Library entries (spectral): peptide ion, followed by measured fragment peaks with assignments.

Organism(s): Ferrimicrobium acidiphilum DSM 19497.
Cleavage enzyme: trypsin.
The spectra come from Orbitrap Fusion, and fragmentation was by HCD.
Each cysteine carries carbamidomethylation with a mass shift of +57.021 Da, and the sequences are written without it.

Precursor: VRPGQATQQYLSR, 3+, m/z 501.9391
136.076 18 imm Y
168.938 6
173.391 76
239.150 29 b2-17
240.097 8
250.153 19
256.176 34 b2
262.151 17 y2
269.657 14 b5^2
291.177 10
305.178 17 b6^2
346.698 13 b7-18^2
355.701 17 b7^2
375.235 24 y3
388.707 13 y6-18^2
410.725 12 b8-18^2
437.218 9
472.242 8
484.262 11
484.921 13
490.259 33
496.268 11 precursor-17^3
499.299 27
538.303 94
540.775 13
581.351 18 a6
597.238 10
602.310 11
609.347 50 b6
616.323 10
622.305 32
624.822 10 y11^2
625.317 12
649.327 14 y5-17
666.360 100 y5
670.402 10
692.383 12 b7-18
703.840 30
710.399 24 b7
777.391 35 y6-17
794.417 54 y6
838.455 13 b8
895.466 17 y7
943.477 21
966.512 12 b9
ID confidence: high